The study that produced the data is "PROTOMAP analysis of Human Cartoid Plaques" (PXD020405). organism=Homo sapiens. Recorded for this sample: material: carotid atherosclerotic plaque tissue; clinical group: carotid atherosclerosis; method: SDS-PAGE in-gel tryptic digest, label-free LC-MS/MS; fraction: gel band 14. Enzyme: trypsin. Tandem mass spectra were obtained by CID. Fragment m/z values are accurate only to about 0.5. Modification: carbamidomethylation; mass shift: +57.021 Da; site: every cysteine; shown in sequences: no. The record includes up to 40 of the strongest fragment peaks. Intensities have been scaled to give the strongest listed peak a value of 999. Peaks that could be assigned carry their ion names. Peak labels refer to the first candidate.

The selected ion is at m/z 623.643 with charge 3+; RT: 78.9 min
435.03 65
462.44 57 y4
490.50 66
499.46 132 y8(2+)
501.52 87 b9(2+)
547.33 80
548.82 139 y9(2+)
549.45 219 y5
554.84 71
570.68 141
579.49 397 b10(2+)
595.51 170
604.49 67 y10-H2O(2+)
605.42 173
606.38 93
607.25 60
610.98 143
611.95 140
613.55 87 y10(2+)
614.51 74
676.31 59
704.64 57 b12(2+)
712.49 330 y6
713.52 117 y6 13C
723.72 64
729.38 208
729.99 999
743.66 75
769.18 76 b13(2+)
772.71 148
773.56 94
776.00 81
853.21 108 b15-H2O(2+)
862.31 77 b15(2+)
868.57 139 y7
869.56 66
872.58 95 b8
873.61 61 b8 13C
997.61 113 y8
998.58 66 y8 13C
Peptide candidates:
1. LKGTEDEVEK(fo)YSESVK | 90%
Elemental formula: C80H129N19O32
Calculated monoisotopic mass: 1867.9051 Da
Matched intensity: 44%
Cleavages seen: 9 of 15
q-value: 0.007
Protein: Tropomyosin beta chain (TPM2, P07951)
Location: 50-65